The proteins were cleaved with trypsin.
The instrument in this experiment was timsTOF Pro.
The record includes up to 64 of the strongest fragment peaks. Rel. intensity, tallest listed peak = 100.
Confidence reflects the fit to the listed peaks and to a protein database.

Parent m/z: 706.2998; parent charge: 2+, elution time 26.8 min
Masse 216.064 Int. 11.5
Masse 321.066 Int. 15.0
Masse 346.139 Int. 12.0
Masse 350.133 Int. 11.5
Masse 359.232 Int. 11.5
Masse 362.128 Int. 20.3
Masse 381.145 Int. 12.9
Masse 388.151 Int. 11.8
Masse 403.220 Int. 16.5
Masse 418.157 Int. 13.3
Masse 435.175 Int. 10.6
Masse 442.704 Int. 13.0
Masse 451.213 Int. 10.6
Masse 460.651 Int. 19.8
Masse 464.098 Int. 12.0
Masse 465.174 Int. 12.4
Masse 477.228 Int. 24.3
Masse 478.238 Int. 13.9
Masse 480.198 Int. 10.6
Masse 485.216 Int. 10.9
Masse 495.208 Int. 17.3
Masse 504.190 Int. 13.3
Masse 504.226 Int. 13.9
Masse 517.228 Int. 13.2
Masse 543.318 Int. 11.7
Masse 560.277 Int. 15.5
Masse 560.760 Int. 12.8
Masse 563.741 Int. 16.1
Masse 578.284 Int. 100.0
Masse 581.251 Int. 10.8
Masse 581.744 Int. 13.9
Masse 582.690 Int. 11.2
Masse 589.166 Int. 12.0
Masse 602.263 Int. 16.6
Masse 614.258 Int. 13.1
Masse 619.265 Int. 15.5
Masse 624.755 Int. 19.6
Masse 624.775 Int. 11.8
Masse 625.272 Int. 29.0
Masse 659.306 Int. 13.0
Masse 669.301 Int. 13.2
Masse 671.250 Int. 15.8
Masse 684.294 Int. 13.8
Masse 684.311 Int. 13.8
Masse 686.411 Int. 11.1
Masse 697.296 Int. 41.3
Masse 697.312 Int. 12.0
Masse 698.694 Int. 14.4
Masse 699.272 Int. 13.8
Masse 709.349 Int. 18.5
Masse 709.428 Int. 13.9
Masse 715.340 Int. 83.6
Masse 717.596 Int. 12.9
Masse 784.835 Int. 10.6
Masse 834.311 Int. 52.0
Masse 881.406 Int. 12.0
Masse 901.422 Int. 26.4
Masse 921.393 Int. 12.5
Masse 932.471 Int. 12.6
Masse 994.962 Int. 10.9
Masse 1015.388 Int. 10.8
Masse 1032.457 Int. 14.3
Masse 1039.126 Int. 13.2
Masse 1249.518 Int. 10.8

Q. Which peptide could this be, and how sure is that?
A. YSEMWHTQSSR (confidence 99%)

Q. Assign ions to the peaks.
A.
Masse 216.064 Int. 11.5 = unknown
Masse 321.066 Int. 15.0 = unknown
Masse 346.139 Int. 12.0 = unknown
Masse 350.133 Int. 11.5 = unknown
Masse 359.232 Int. 11.5 = unknown
Masse 362.128 Int. 20.3 = b3-H2O
Masse 381.145 Int. 12.9 = unknown
Masse 388.151 Int. 11.8 = unknown
Masse 403.220 Int. 16.5 = unknown
Masse 418.157 Int. 13.3 = unknown
Masse 435.175 Int. 10.6 = unknown
Masse 442.704 Int. 13.0 = y7-NH3++
Masse 451.213 Int. 10.6 = y7++
Masse 460.651 Int. 19.8 = unknown
Masse 464.098 Int. 12.0 = unknown
Masse 465.174 Int. 12.4 = unknown
Masse 477.228 Int. 24.3 = unknown
Masse 478.238 Int. 13.9 = unknown
Masse 480.198 Int. 10.6 = unknown
Masse 485.216 Int. 10.9 = unknown
Masse 495.208 Int. 17.3 = unknown
Masse 504.190 Int. 13.3 = unknown
Masse 504.226 Int. 13.9 = unknown
Masse 517.228 Int. 13.2 = unknown
Masse 543.318 Int. 11.7 = unknown
Masse 560.277 Int. 15.5 = y5-H2O
Masse 560.760 Int. 12.8 = unknown
Masse 563.741 Int. 16.1 = unknown
Masse 578.284 Int. 100.0 = y5
Masse 581.251 Int. 10.8 = y9++
Masse 581.744 Int. 13.9 = unknown
Masse 582.690 Int. 11.2 = unknown
Masse 589.166 Int. 12.0 = unknown
Masse 602.263 Int. 16.6 = unknown
Masse 614.258 Int. 13.1 = unknown
Masse 619.265 Int. 15.5 = unknown
Masse 624.755 Int. 19.6 = unknown
Masse 624.775 Int. 11.8 = y10++
Masse 625.272 Int. 29.0 = unknown
Masse 659.306 Int. 13.0 = unknown
Masse 669.301 Int. 13.2 = unknown
Masse 671.250 Int. 15.8 = unknown
Masse 684.294 Int. 13.8 = unknown
Masse 684.311 Int. 13.8 = unknown
Masse 686.411 Int. 11.1 = unknown
Masse 697.296 Int. 41.3 = p-H2O++
Masse 697.312 Int. 12.0 = unknown
Masse 698.694 Int. 14.4 = unknown
Masse 699.272 Int. 13.8 = unknown
Masse 709.349 Int. 18.5 = unknown
Masse 709.428 Int. 13.9 = unknown
Masse 715.340 Int. 83.6 = y6
Masse 717.596 Int. 12.9 = unknown
Masse 784.835 Int. 10.6 = unknown
Masse 834.311 Int. 52.0 = b6
Masse 881.406 Int. 12.0 = unknown
Masse 901.422 Int. 26.4 = y7
Masse 921.393 Int. 12.5 = unknown
Masse 932.471 Int. 12.6 = unknown
Masse 994.962 Int. 10.9 = unknown
Masse 1015.388 Int. 10.8 = unknown
Masse 1032.457 Int. 14.3 = y8
Masse 1039.126 Int. 13.2 = unknown
Masse 1249.518 Int. 10.8 = unknown

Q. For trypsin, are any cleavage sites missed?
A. Missed cleavages: none.